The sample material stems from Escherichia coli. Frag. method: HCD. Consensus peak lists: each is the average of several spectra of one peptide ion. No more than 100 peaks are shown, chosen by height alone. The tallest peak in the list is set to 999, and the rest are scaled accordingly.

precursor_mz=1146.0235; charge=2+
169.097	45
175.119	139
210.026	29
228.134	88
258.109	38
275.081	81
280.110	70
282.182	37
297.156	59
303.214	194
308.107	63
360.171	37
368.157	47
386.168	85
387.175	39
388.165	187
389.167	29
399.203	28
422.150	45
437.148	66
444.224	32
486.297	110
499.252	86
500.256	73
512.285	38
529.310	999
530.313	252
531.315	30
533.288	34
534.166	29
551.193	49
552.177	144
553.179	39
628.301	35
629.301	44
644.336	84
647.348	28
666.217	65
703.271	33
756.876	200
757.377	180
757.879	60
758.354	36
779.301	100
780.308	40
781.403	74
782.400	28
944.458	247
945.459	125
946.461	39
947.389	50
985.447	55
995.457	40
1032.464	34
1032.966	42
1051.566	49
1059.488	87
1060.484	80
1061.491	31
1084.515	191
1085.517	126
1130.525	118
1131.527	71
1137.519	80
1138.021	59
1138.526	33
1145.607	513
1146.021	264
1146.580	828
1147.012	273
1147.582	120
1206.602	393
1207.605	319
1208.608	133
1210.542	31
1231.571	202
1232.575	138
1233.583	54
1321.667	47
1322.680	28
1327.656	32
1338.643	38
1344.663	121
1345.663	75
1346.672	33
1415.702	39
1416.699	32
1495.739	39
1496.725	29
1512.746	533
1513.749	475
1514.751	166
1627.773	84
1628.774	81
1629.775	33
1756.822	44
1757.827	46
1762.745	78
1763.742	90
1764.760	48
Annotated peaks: PA internal (169.097) | y1 (175.119) | b2 (228.134) | NC[Carbamidomethyl] internal (275.081) | C[Carbamidomethyl]F-28 internal (280.110) | PAL internal (282.182) | y2 (303.214) | C[Carbamidomethyl]F internal (308.107) | a3 (360.171) | b3 (388.165) | b3 M+1 (389.167) | NC[Carbamidomethyl]F internal (422.150) | C[Carbamidomethyl]FE internal (437.148) | y4-17 (512.285) | y4 (529.310) | y4 M+1 (530.313) | y4 M+2 (531.315) | NC[Carbamidomethyl]FE internal (551.193) | C[Carbamidomethyl]FED internal (552.177) | C[Carbamidomethyl]FED internal M+1 (553.179) | y5 (644.336) | y13^2 (756.876) | y13^2 M+1 (757.377) | y13^2 M+2 (757.879) | b6 (779.301) | b6 M+1 (780.308) | y6 (781.403) | y6 M+1 (782.400) | y7 (944.458) | y7 M+1 (945.459) | y7 M+2 (946.461) | b8 (947.389) | y17^2 (1032.464) | y17^2 M+1 (1032.966) | y8 (1059.488) | y8 M+1 (1060.484) | y8 M+2 (1061.491) | y9 (1130.525) | y9 M+1 (1131.527) | prec-17^2 (1137.519) | prec-17^2 M+1 (1138.021) | prec-17^2 M+2 (1138.526) | prec^2 (1146.021) | y10 (1231.571) | y10 M+1 (1232.575) | y10 M+2 (1233.583) | y11 (1344.663) | y11 M+1 (1345.663) | y11 M+2 (1346.672) | y12 (1415.702) | y12 M+1 (1416.699) | y13 (1512.746) | y13 M+1 (1513.749) | y13 M+2 (1514.751) | y14 (1627.773) | y14 M+1 (1628.774) | y14 M+2 (1629.775) | y15 (1756.822) | y15 M+1 (1757.827) | b15 (1762.745) | b15 M+1 (1763.742) | b15 M+2 (1764.760)
Call: INC[Carbamidomethyl]FEDPALTADYHDPEKR [99%]
PTMs: carbamidomethylation on C3 | Molecular formula: C99H147N27O34S | Intensity explained: 63%